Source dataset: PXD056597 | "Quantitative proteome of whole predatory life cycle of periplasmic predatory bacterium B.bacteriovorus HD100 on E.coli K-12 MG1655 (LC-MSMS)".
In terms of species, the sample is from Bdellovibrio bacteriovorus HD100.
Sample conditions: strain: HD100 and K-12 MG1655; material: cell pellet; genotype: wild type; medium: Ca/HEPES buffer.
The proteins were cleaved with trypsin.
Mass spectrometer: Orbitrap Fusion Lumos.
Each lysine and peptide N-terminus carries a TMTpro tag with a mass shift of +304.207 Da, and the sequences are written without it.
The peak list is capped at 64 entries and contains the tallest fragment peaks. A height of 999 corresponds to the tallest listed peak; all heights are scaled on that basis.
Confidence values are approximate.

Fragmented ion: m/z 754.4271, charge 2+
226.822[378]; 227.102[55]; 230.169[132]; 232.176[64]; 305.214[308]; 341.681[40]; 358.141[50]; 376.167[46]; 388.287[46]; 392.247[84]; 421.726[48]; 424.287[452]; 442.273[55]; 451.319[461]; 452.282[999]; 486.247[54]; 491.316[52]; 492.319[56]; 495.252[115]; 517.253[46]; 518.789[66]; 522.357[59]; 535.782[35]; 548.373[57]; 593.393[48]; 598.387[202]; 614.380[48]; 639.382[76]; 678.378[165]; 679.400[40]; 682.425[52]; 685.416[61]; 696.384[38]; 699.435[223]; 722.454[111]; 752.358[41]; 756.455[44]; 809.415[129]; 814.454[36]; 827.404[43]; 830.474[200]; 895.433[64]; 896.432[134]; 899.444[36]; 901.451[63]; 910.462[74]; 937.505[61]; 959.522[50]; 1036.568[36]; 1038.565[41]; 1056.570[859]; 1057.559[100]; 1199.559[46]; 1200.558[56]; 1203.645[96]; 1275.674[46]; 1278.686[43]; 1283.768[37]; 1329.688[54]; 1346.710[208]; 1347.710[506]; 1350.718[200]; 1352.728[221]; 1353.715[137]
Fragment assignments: 451.319 y1+ +K, 598.387 y2+ +F, 699.435 y3+ +T, 830.474 y4+ +M, 959.522 y5+ +E, 1056.570 y6+ +P, 452.282 b1+ +F, 678.378 b3+ +PE, 809.415 b4+ +M, 910.462 b5+ +T, 1038.565 y6-H2O+, 424.287 a1+, 227.102 PE internal, 358.141 PEM internal, 305.214 whole tag
Possible sequences: {"FPEMTFK": "confident, 99%"}
Molecular formula: C59[13C]14H112N10[15N]4O17S; Theoretical neutral mass: 1506.8402 Da; Cleavages seen: 6 of 6; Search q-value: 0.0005; Source protein: Putative exported protein (Bd3088, Q6MIR2); Residues: 98-104; Taxon: Bdellovibrio bacteriovorus; Precursor neutral mass: 1506.840 Da; Residues whose order the peaks leave open: none